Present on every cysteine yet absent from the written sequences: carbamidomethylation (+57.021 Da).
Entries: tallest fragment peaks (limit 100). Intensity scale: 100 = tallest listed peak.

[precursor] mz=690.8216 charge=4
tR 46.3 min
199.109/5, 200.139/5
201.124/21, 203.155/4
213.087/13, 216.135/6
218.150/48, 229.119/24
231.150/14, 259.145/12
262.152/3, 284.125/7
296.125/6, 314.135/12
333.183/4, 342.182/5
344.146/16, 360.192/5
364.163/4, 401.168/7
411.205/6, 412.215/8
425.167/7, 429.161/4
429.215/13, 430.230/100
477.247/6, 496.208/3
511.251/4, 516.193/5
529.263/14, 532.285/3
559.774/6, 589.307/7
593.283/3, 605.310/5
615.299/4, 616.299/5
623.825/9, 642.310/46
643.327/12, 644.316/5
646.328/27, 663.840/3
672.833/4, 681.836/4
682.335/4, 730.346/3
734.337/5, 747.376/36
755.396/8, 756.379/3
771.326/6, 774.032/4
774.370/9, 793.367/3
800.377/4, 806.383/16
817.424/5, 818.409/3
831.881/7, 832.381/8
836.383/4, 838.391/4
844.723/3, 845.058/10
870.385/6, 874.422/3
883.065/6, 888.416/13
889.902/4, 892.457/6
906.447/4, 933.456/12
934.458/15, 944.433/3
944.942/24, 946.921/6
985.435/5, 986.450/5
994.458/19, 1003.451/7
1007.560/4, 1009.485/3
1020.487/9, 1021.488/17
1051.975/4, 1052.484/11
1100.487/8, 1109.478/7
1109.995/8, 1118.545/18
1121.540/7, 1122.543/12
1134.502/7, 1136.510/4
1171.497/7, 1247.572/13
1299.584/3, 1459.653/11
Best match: IDDPTDSKPEDWDKPEHIPDPDAK (99%)
Modified residues: none; Theoretical neutral mass: 2759.2562 Da; Mass error: +0.4 ppm; From protein: Calreticulin (CALR, P27797); Protein positions: 225-248; Species: Homo sapiens; Measured neutral mass: 2759.257 Da
Marked peaks: {"199.11": "internal PT", "200.14": "y2-H2O+", "201.12": "a2+", "213.09": "internal DP", "216.14": "internal SK", "218.15": "y2+", "229.12": "b2+", "284.13": "internal PDA", "296.13": "internal DPT-H2O", "314.14": "internal DPT", "333.18": "y3+", "344.15": "b3+", "364.16": "internal PEH", "401.17": "internal PTDS", "412.22": "y4-H2O+", "425.17": "internal PDPD", "429.16": "internal DDPT", "430.23": "y4+", "477.25": "internal PEHI", "496.21": "internal PDPDA", "511.25": "y9++", "529.26": "internal PTDSK", "559.77": "y10++", "623.83": "y11++", "642.31": "y6+", "672.83": "y12-NH3++", "755.40": "y7+", "771.33": "internal PEDWDK", "774.03": "y20+++", "774.37": "y13++", "806.38": "y21+++", "831.88": "y14++", "832.38": "y14++ iso1", "844.72": "y22+++", "845.06": "y22+++ iso1", "870.39": "b15++", "883.07": "y23+++", "892.46": "y8+", "944.94": "y16++", "1003.45": "b17++", "1021.49": "y9+", "1118.55": "y10+"}

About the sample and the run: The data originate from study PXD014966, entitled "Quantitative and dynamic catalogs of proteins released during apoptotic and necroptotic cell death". Sample species: Homo sapiens. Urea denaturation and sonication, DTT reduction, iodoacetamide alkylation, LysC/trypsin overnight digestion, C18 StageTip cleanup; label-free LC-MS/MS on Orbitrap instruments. The sample: time: 1 h; method: label-free. The enzyme used for digestion was trypsin. Fragmentation type: HCD.